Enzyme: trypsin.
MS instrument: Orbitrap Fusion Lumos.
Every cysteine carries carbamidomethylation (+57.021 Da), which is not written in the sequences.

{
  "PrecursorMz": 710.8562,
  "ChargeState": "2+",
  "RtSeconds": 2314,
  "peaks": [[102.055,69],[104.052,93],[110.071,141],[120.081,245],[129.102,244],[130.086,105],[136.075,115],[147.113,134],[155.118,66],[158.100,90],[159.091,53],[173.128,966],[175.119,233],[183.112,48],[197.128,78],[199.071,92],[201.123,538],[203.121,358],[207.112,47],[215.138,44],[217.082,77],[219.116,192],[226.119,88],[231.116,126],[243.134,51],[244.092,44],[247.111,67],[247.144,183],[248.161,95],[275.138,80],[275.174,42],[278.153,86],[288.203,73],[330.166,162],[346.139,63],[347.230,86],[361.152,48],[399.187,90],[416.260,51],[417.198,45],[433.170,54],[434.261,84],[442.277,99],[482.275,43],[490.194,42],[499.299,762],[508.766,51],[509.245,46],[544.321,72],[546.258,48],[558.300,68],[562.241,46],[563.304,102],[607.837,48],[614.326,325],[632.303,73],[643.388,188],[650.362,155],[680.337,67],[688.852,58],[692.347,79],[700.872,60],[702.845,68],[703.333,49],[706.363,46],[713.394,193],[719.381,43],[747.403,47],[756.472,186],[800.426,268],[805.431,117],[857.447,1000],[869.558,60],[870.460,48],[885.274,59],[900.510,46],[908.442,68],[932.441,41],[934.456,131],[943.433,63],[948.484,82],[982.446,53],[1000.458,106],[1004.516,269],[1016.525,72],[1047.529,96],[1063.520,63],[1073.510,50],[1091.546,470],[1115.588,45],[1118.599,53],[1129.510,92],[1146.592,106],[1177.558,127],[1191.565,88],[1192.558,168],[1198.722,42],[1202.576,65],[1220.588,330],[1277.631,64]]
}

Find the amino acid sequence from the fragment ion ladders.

Since the precursor at m/z 710.8562 has charge 2+, its neutral mass is 1419.698 Da.

From the C-terminus, the y series, with water plus one proton (19.018) as its origin:
y1 175.119: +156.101 = R
y2 288.203: +113.084 = L/I
y4 442.277: +154.074 = a mass that would fit G + P
y5 499.299: +57.022 = G
y6 614.326: +115.027 = D
y7 713.394: +99.068 = V
y8 800.426: +87.032 = S
y9 857.447: +57.021 = G
y10 1004.516: +147.069 = F
y11 1091.546: +87.030 = S
y12 1220.588: +129.042 = E
Final y -> MH+: 200.12 = a mass that would fit L/I + S, or T + V

b ions read from the N-terminal end; the starting point is a proton (1.007):
b2 201.123: +200.116 = a mass that would fit L/I + S, or T + V
b3 330.166: +129.043 = E
b4 417.198: +87.032 = S

Together the steps give <gap 200.116>ESFGSVDG<gap 154.074>LR, with each open stretch written as its mass. L is written for L/I.

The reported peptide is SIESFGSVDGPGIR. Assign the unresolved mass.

200.116 = SI (calculated 200.116)
154.074 = PG (calculated 154.074)
Its calculated mass is 1419.699 Da, and the precursor gives 1419.698.

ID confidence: 99%
Fragment assignments: immonium E at 102.055, immonium F at 120.081, a2 at 173.128, y1 at 175.119, b2-H2O at 183.112, internal-ES-H2O at 199.071, b2 at 201.123, internal-IE-CO at 215.138, internal-ES at 217.082, internal-IE at 243.134, y2 at 288.203, b3 at 330.166, b4-H2O at 399.187, b4 at 417.198, y4 at 442.277, y5-NH3 at 482.275, y5 at 499.299, b5-H2O at 546.258, y6 at 614.326, y7 at 713.394, y8 at 800.426, y9 at 857.447, y10 at 1004.516, y11 at 1091.546, y12-H2O at 1202.576, y12 at 1220.588